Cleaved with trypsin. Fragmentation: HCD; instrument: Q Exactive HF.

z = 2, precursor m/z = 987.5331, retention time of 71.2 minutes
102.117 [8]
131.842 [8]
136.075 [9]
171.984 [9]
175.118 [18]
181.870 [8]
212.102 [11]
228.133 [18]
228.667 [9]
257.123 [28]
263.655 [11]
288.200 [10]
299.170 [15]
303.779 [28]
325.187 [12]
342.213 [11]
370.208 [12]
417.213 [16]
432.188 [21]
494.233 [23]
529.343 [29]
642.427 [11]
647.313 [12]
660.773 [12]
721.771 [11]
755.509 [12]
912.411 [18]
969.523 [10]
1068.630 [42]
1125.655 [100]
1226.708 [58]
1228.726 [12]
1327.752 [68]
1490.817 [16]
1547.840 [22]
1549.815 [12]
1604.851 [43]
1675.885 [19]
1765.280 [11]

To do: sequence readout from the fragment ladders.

At charge 2+, a precursor m/z of 987.5331 gives a neutral mass of 1973.052 Da.

y series read C-terminus first; origin at water plus a proton (19.018):
y1 175.118: +156.100 = R
y2 288.200: +113.082 = L/I
y4 529.343: +241.143 = maybe L/I + Q; order not shown
y5 642.427: +113.084 = L/I
y6 755.509: +113.082 = L/I
y(n) 1068.630: +313.121 = a gap (residues unknown)
y(n) 1125.655: +57.025 = G
y(n) 1226.708: +101.053 = T
y(n) 1327.752: +101.044 = T
y(n) 1490.817: +163.065 = Y
y(n) 1547.840: +57.023 = G
y(n) 1604.851: +57.011 = G
y(n) 1675.885: +71.034 = A
From the last y ion up to MH+: 298.17 = a gap (residues unknown)

Take a proton (1.007) as the start and read the b series from the N-terminus:
b(n) 228.133: +227.126 = maybe A + R, or L/I + N, or Q + V; order not shown
b(n) 299.170: +71.037 = A
b(n) 370.208: +71.038 = A
b(n) 647.313: +277.105 = maybe N + Y; order not shown

These singly charged ions give only part of the sequence: [227.126]AAGGYTTG[313.121]LL[241.143]LR. Leu and Ile weigh the same, so both are written L.

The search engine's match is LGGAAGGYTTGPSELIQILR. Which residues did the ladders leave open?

Gap 227.126 -> LGG (227.127)
Gap 313.121 -> PSE (313.127)
Gap 241.143 -> QI (241.143)
Whole peptide: calculated 1973.058 Da, measured 1973.052.

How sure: confident
Fragment ions: 136.075 = immonium Y; 175.118 = y(1); 228.133 = b(3); 257.123 = internal GGAA; 288.200 = y(2); 299.170 = b(4); 342.213 = a(5); 370.208 = b(5); 529.343 = y(4); 642.427 = y(5); 647.313 = b(8); 755.509 = y(6); 1068.630 = y(9); 1125.655 = y(10); 1226.708 = y(11); 1327.752 = y(12); 1490.817 = y(13); 1547.840 = y(14); 1604.851 = y(15); 1675.885 = y(16)